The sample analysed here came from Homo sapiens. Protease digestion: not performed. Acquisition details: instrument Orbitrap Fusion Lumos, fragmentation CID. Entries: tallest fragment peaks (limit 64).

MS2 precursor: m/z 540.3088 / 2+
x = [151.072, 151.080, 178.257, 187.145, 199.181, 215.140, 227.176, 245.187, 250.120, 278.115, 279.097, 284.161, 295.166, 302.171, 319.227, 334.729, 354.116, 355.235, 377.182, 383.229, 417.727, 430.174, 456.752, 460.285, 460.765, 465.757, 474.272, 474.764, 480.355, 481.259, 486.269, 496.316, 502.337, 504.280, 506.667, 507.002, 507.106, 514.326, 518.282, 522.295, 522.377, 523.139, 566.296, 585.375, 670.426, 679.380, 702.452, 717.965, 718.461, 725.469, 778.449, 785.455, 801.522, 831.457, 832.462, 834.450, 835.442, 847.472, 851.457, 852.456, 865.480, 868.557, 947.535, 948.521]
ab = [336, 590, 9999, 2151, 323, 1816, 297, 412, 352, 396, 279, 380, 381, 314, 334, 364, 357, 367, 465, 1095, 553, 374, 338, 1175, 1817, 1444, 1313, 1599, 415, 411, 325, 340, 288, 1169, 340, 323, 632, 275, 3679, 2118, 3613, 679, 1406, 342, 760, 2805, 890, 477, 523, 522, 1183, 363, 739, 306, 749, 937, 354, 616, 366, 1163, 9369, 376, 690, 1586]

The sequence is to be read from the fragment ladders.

Charge 2+ and m/z 540.3088 put the neutral mass of the precursor at 1078.603 Da.

y ions in order from the C-terminus, measured from water plus a proton (19.018):
y2 295.166: +276.148 = possibly L/I + Y (order not shown)
y4 566.296: +271.130 = possibly D + R (order not shown)
y5 679.380: +113.084 = L/I
y6 778.449: +99.069 = V
y7 865.480: +87.031 = S
Final y -> MH+: 214.13 = possibly L/I + T (order not shown)

Reading from the N-terminal end, the b series starts at a proton (1.007):
b2 215.140: +214.133 = possibly L/I + T (order not shown)
b3 302.171: +87.031 = S
b5 514.326: +212.155 = possibly L/I + V (order not shown)
b6 670.426: +156.100 = R
b7 785.455: +115.029 = D
b8 948.521: +163.066 = Y
Subtract the last b ion from the whole peptide (MH+, less water): 113.08 = L/I

Combined: [gap 214.133]SVLRDYL. These steps give only the mass of each gap. Each L may be isoleucine.

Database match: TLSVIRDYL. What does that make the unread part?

TL weighs 214.132, for the gap of 214.133.
Peptide mass: 1078.602 Da (calculated).

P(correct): 0.99
Peak assignments: 295.17: y2, 566.30: y4, 679.38: y5, 778.45: y6, 865.48: y7, 215.14: b2, 302.17: b3, 514.33: b5, 670.43: b6, 785.46: b7, 948.52: b8, 474.76: b8 2+, 847.47: y7-H2O, 284.16: b3-H2O, 383.23: b4-H2O, 496.32: b5-H2O, 465.76: b8-H2O 2+, 187.15: a2